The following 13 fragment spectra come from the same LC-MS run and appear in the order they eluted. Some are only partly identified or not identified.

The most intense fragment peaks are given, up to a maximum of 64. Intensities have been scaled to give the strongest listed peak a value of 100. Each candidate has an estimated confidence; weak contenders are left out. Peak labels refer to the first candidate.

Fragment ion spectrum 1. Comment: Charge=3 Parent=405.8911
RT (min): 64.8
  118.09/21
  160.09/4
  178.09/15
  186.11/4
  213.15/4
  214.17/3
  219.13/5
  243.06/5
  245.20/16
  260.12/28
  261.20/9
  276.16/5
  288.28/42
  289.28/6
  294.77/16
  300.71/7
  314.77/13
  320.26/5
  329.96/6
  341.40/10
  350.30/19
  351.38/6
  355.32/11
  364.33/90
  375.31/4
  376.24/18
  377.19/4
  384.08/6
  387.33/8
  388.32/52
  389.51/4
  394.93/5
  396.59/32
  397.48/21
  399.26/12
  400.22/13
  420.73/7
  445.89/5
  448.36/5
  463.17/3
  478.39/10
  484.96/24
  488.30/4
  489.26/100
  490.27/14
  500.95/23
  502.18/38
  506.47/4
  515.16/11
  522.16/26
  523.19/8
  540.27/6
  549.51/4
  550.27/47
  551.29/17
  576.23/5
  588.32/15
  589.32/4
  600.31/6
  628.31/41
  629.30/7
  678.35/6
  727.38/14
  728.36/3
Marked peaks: 186.11: y2-H2O, 245.20: y5^2, 261.20: y3, 294.77: y6^2, 314.77: b6^2, 355.32: b7-H2O^2, 364.33: b7^2, 376.24: y4, 377.19: y4+i, 400.22: b4, 420.73: b8^2, 478.39: b9^2, 489.26: y5, 490.27: y5+i, 515.16: b5, 588.32: y6, 589.32: y6+i, 628.31: b6, 629.30: b6+i, 727.38: b7, 728.36: b7+i
Likeliest peptide: KN[Deamidated]GVDLVIDGGK [probable]

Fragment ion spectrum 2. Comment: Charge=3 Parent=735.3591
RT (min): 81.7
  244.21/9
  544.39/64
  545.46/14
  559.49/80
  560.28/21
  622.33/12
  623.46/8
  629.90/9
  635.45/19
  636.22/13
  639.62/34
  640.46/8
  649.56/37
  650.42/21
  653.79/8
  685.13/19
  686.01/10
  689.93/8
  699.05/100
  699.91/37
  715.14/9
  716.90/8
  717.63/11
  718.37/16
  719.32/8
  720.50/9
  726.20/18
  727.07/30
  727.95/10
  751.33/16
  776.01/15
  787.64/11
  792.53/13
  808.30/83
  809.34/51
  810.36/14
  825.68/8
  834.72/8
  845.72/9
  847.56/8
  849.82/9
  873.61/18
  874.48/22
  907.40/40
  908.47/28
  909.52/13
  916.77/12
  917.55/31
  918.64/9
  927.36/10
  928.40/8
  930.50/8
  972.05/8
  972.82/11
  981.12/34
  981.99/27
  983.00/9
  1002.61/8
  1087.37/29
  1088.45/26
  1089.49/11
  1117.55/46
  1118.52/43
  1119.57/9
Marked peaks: -
Likeliest peptide: unknown

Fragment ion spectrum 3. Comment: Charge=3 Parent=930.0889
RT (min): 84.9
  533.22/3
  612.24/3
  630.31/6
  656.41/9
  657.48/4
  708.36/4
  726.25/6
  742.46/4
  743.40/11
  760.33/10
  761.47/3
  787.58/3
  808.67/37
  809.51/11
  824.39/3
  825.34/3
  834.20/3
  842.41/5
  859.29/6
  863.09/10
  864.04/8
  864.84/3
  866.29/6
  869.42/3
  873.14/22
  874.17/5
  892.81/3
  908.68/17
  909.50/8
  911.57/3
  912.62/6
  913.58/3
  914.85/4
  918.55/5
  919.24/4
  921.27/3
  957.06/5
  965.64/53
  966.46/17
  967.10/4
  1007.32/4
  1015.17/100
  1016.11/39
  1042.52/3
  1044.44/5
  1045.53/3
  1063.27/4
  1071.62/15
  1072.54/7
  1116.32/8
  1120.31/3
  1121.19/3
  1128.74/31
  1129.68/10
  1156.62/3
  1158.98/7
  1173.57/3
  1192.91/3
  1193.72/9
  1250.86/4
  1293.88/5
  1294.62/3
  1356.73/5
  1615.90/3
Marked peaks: 533.22: b5, 743.40: b7-NH3, 760.33: b7, 761.47: b7+i, 787.58: y6, 808.67: y13^2, 842.41: b8-NH3, 859.29: b8, 873.14: y14^2, 908.68: y15^2, 965.64: y16^2, 1015.17: y17^2, 1044.44: b10, 1045.53: b10+i, 1071.62: y18^2, 1128.74: y19^2, 1173.57: b11, 1615.90: y13
Likeliest peptide: SSDNENIVNAEPTEQEEDYHNIIK [probable]

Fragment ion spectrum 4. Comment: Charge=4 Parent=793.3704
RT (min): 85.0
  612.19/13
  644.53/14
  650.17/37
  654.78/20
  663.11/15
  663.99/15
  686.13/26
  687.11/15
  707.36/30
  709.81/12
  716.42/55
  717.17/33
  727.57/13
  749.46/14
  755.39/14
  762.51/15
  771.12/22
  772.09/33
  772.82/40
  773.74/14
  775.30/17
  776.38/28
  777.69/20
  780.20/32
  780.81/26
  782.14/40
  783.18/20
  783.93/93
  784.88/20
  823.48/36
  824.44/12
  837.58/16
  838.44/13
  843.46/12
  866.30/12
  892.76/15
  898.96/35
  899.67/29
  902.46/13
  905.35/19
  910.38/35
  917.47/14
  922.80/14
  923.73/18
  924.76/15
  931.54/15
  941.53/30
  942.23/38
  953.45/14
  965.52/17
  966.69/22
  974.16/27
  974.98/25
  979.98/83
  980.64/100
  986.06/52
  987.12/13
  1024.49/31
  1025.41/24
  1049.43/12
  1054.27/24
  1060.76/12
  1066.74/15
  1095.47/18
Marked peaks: 823.48: y7, 824.44: y7+i, 910.38: y8, 923.73: b18^2, 974.16: b19^2, 1024.49: y9, 1025.41: y9+i, 1095.47: y10
Likeliest peptide: SQNGAPAVYSAVKPSDSWTQANSPTGYEEK at M+1 [unlikely]; or SQN[Deamidated]GAPAVYSAVKPSDSWTQANSPTGYEEK [unlikely]; or SQNGAPAVYSAVKPSDSWTQ[Deamidated]ANSPTGYEEK [unlikely]

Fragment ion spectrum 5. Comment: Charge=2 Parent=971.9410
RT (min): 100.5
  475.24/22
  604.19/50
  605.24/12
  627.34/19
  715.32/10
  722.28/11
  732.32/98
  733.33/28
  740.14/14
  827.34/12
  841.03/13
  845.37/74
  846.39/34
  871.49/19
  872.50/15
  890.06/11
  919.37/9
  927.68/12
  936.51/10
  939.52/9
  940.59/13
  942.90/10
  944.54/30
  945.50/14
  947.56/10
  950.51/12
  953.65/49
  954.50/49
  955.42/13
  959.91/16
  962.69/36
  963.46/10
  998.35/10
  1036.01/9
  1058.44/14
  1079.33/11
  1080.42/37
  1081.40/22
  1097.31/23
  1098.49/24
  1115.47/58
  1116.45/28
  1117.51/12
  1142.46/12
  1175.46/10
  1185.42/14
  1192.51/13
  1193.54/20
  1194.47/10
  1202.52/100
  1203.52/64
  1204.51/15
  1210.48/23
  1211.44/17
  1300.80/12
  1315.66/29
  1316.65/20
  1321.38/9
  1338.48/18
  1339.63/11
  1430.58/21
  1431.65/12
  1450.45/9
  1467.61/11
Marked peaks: 475.24: y3, 604.19: y4, 605.24: y4+i, 722.28: b6-H2O, 732.32: y5, 733.33: y5+i, 740.14: b6, 827.34: b7 or y6-H2O, 841.03: y14^2, 845.37: y6, 846.39: y6+i, 944.54: y7, 945.50: y7+i, 962.69: prec-H2O^2, 998.35: b9, 1058.44: y8, 1079.33: b10-H2O, 1080.42: b10-NH3, 1081.40: b10-NH3+i, 1097.31: b10, 1098.49: y9-NH3, 1115.47: y9, 1116.45: y9+i, 1192.51: b11-H2O, 1193.54: b11-NH3, 1194.47: b11-NH3+i, 1202.52: y10, 1203.52: y10+i, 1210.48: b11, 1211.44: b11+i, 1315.66: y11, 1316.65: y11+i, 1338.48: b12, 1339.63: b12+i, 1430.58: y12, 1431.65: y12+i, 1467.61: b13
Likeliest peptide: C[Carbamidomethyl]TSYDISGNVIQENWR at M+1 [confident]

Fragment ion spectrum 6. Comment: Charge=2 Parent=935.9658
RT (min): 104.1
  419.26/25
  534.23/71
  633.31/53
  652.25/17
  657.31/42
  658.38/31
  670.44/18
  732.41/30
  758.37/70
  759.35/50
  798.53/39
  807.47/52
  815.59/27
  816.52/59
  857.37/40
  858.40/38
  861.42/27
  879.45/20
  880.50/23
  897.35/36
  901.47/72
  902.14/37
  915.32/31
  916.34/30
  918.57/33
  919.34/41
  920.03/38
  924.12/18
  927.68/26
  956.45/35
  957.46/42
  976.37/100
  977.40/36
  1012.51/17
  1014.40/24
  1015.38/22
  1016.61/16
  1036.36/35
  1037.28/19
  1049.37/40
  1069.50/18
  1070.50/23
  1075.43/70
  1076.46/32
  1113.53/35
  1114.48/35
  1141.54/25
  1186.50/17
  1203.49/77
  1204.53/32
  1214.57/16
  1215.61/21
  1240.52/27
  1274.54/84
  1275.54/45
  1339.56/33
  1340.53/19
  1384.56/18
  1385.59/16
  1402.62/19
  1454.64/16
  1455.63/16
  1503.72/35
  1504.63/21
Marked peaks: -
Likeliest peptide: none found

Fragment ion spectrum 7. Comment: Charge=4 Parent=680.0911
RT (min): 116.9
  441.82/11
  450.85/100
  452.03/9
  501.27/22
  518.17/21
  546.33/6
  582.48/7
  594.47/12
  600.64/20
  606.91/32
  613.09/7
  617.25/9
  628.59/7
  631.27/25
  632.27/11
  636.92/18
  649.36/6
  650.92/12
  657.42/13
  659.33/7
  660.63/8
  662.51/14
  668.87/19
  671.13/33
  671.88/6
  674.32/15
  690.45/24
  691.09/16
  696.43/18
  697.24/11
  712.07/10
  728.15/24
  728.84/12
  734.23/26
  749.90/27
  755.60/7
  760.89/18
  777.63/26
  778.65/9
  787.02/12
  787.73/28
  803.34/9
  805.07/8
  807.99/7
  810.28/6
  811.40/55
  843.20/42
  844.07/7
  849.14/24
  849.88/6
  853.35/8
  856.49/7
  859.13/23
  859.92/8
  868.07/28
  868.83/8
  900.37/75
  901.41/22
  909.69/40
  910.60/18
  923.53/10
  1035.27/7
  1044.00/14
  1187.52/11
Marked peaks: 450.85: y8^2 or b9^2, 501.27: y9^2, 518.17: b5, 606.91: y16^3, 617.25: y5, 631.27: b6, 632.27: b6+i, 674.32: y6, 777.63: b15^2, 803.34: y7, 807.99: y14-H2O^2, 849.88: b16-H2O^2, 859.13: b16^2, 900.37: y8 or b9, 909.69: y16^2 or b17^2, 1044.00: y19^2
Likeliest peptide: ATDMVIPGN[Deamidated]GKLELIYTPEGGQEQR [likely]

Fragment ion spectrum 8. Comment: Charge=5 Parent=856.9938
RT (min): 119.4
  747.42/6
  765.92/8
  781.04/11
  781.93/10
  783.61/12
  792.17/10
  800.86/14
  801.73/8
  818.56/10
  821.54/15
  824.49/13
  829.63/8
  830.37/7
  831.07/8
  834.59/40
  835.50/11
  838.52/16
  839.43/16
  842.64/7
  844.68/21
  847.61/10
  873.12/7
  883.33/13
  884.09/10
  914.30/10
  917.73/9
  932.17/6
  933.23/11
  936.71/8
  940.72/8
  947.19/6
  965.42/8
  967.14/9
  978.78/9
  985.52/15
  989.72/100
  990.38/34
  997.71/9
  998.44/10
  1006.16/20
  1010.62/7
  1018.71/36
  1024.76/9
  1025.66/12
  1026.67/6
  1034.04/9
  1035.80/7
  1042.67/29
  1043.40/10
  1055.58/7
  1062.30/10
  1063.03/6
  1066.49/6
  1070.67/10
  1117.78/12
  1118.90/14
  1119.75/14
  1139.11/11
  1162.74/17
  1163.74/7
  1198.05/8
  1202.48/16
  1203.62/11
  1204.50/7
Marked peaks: 747.42: y6, 933.23: y7, 989.72: b17^2, 990.38: y8, 1202.48: y10, 1203.62: y10+i
Likeliest peptide: IPDPDAEKPEDWDENEPEKIVDSEATKPDGWLEDENK at M+1 [likely]

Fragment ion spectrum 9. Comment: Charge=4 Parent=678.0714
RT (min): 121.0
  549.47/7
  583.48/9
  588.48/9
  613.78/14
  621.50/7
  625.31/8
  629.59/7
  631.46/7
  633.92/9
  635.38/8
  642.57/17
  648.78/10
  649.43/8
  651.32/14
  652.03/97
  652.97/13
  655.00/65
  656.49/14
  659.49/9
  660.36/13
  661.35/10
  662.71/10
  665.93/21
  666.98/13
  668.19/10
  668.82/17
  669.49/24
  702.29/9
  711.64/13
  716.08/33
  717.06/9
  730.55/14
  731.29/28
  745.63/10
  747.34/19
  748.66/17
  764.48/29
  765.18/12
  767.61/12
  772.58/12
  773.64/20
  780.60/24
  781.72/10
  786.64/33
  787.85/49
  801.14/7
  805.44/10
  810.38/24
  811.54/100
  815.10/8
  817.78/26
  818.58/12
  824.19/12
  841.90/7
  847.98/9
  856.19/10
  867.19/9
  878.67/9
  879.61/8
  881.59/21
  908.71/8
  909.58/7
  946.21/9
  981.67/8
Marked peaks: 655.00: y16^3, 669.49: y5, 716.08: y11^2, 747.34: b6, 780.60: y12^2, 811.54: y20^3, 824.19: y13^2, 881.59: y14^2, 946.21: y15^2, 981.67: y16^2
Likeliest peptide: YNLWGIAEDSEEYNELIKPC[Carbamidomethyl]HK at M+1 [probable]; or YN[Deamidated]LWGIAEDSEEYNELIKPC[Carbamidomethyl]HK [unlikely]
A deamidated peptide is hard to tell from a heavier isotope of the unmodified one.

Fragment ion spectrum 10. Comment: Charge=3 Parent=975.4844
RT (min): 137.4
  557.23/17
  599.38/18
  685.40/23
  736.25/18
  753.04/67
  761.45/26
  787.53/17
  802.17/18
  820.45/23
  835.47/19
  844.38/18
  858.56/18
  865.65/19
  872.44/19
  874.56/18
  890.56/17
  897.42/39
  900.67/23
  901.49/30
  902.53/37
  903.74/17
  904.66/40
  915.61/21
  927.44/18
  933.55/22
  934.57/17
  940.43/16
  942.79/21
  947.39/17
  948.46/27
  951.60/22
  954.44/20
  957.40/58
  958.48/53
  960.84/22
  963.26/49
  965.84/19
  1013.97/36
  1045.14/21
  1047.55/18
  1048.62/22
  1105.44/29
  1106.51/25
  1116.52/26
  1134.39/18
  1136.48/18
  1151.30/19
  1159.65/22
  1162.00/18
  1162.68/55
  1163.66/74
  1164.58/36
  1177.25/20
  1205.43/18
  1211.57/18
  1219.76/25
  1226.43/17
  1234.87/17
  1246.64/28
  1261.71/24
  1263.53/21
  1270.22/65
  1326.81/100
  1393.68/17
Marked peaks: 835.47: y7, 872.44: y15^2, 897.42: b10, 915.61: b19^2, 948.46: y8-H2O, 965.84: y17^2, 1013.97: y18^2, 1045.14: b21^2, 1162.68: b13-H2O, 1234.87: y23^2, 1270.22: b25^2, 1326.81: b26^2
Likeliest peptide: AEVVGPGSSLPVSLSDNYGQMM[Oxidation]VGFIPR at M+1 [probable]

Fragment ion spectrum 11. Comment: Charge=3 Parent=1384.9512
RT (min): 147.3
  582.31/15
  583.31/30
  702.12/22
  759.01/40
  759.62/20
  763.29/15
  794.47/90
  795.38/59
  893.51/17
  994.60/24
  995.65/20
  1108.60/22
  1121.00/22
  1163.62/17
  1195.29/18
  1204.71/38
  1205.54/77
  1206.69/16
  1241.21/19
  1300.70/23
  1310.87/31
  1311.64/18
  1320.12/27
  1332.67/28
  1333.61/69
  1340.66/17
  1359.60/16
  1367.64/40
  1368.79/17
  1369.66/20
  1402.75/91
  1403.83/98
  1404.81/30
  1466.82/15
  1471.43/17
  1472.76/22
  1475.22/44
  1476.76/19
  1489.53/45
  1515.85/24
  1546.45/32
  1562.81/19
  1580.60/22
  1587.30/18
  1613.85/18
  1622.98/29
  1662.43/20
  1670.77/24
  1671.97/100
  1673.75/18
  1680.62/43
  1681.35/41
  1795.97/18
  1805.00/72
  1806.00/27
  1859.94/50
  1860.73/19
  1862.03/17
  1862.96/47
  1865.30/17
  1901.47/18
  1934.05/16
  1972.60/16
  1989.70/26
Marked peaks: 582.31: y4, 702.12: y12^2, 794.47: y6, 795.38: y6+i, 893.51: y7, 994.60: y8, 1204.71: y10, 1332.67: y23^2, 1402.75: y12, 1403.83: y12+i, 1475.22: b28^2, 1489.53: b15, 1515.85: y13, 1580.60: b30^2, 1673.75: b17, 1680.62: b32^2, 1989.70: y36^2 or b37^2
Likeliest peptide: SSQENPGDSEDGGDNPSWQGSQSQYLPTPLTVPDYFPR [probable]

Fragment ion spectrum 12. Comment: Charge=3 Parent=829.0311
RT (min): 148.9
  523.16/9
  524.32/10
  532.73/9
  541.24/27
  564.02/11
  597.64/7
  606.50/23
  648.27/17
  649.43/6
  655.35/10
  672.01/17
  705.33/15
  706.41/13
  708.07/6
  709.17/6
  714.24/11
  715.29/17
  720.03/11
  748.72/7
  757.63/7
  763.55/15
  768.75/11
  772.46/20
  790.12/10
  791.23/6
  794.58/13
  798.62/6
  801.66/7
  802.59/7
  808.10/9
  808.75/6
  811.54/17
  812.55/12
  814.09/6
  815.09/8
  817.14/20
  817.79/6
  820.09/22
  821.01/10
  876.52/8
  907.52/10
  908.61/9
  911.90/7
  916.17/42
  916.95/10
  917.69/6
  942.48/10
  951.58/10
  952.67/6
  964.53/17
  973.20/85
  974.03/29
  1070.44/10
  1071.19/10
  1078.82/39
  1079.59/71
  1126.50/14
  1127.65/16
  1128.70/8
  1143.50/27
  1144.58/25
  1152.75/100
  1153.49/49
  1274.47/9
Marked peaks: 523.16: y4-H2O, 532.73: b9^2, 541.24: y4, 606.50: b10^2, 655.35: y5, 672.01: b11^2, 715.29: b12^2, 763.55: b13-H2O^2, 772.46: b13^2, 820.09: b14-H2O^2, 916.17: b15^2, 942.48: y7, 973.20: b16^2, 1078.82: b18^2, 1126.50: y9-NH3, 1143.50: y9, 1144.58: y9+i, 1152.75: b19^2, 1274.47: y10
Likeliest peptide: QLHEQELDAFMSNIC[Propionamide]NPDFY [possible]

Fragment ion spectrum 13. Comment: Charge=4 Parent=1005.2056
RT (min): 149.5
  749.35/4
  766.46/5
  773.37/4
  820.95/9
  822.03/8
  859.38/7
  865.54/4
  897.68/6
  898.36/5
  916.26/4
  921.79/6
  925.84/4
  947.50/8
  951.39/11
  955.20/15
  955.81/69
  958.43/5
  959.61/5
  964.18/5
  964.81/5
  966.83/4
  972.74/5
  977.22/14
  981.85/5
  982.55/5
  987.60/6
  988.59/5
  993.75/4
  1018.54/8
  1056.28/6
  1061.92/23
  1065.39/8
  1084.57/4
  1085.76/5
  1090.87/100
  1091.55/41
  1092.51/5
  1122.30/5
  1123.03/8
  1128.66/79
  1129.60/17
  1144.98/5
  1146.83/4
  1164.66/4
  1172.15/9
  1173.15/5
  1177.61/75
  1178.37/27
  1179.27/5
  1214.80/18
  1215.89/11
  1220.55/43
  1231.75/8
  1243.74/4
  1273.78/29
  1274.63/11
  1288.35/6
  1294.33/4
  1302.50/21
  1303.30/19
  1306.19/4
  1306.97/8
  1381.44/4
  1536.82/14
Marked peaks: 749.35: b6, 820.95: y20^3, 947.50: b8-H2O, 1061.92: y26^3, 1090.87: y27^3, 1128.66: b9 or y28^3, 1177.61: y29^3, 1302.50: y32^3
Likeliest peptide: ISC[Carbamidomethyl]QFLSEYEGD[Methyl]DGDENEVRDKFEIEQFSVYQK [unlikely]; or ISC[Carbamidomethyl]QFLSEYE[Methyl]GDDGDENEVRDKFEIEQFSVYQK [unlikely]; or ISC[Carbamidomethyl]QFLSEYEGDDGD[Methyl]ENEVRDKFEIEQFSVYQK [unlikely]; or ISC[Carbamidomethyl]QFLSEYEGDD[Methyl]GDENEVRDKFEIEQFSVYQK [unlikely]
The peaks do not settle the modification site.

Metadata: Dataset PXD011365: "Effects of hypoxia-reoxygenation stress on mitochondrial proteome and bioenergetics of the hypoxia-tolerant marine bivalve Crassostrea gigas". The analysed material came from Magallana gigas. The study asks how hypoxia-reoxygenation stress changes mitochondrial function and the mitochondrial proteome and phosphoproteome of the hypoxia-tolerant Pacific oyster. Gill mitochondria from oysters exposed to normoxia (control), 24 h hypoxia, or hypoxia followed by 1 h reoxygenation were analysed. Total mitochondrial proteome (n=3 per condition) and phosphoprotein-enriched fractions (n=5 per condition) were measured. Enzyme: trypsin. Note that fragmentation was by CID. Fragment masses are of low resolution, good to about 0.5 m/z.